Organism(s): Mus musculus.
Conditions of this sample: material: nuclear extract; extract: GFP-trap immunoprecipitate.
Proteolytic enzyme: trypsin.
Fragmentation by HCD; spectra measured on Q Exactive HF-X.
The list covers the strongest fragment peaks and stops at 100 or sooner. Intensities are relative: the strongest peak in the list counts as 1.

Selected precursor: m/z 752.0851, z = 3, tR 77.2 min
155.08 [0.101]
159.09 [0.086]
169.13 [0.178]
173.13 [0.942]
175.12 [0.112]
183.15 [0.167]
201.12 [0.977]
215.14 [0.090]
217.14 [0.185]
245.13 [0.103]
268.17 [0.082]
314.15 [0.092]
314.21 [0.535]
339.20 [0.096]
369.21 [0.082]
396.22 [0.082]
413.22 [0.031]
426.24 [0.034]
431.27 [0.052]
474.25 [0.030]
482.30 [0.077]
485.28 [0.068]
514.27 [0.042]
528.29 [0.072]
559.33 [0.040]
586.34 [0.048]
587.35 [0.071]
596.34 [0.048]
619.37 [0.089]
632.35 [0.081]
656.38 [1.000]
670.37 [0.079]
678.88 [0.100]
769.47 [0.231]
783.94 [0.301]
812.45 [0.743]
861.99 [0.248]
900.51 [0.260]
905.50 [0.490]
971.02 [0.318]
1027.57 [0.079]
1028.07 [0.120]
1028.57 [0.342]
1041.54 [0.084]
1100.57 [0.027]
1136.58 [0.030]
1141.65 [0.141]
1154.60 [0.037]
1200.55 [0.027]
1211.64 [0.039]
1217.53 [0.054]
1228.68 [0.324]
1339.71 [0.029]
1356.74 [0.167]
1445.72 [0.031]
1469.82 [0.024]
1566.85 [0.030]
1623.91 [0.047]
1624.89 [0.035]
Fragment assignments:
155.08  GP internal
173.13  a(2)
201.12  b(2)
217.14  LM-CO internal
245.13  LM internal
268.17  GPI internal
314.21  b(3)
339.20  PIQ internal
396.22  GPIQ internal
413.22  QQR internal
426.24  PIQS internal
431.27  y(3)
514.27  b(5)-H2O
559.33  y(4)
656.38  y(5)
678.88  y(11)^2
769.47  y(6)
783.94  y(13)^2
812.45  y(14)^2
861.99  y(15)^2
900.51  y(7)
905.50  y(16)^2
971.02  y(17)^2
1027.57  y(18)^2
1028.07  y(18)^2 M+1
1028.57  y(8)
1141.65  y(9)
1228.68  y(10)
1339.71  y(11)-NH3
1356.74  y(11)
1469.82  y(12)
1623.91  y(14)
Call: SLLMSVGPIQSLQMLPQQRK - confident
Calculated monoisotopic mass: 2253.2337 Da
Mass error: -0.1 ppm
Share of listed intensity explained: 82%
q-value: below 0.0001
Protein match: RNA-binding protein 33 (Rbm33, Q9CXK9)
Organism: Mus musculus
Measured neutral mass: 2253.233 Da